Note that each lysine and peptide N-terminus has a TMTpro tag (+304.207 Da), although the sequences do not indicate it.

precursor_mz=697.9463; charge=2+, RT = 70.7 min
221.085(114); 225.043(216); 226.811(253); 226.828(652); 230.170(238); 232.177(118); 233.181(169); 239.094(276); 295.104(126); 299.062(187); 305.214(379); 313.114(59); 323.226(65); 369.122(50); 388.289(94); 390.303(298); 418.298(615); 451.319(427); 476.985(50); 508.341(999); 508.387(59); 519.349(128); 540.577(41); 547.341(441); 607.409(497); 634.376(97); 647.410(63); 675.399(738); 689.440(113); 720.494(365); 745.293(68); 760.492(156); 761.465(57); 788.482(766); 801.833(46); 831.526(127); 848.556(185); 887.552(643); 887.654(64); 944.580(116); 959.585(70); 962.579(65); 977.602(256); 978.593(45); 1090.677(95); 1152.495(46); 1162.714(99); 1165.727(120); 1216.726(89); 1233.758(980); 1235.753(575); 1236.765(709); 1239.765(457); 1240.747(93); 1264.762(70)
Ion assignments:
- 305.214: intact tag
- 390.303: a(1)
- 418.298: b(1)
- 451.319: y(1)
- 508.341: y(2)
- 519.349: a(2)
- 547.341: b(2)
- 607.409: y(3)
- 647.410: a(3)
- 675.399: b(3)
- 689.440: precursor-NH3 2+
- 720.494: y(4)
- 760.492: a(4)
- 788.482: b(4)
- 831.526: y(5)-NH3
- 848.556: y(5)
- 887.552: b(5)
- 944.580: b(6)
- 959.585: y(6)-H2O
- 977.602: y(6)
Hits:
1) LEQLVGK: 0.99
PTMs: only the fixed ones | Precursor error: -0.7 ppm | Share of listed intensity explained: 53% | Neutral mass: 1393.878 Da | Residues whose order the peaks leave open: none

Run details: Proteolytic enzyme: trypsin. Mass spectrometer: Orbitrap Fusion Lumos.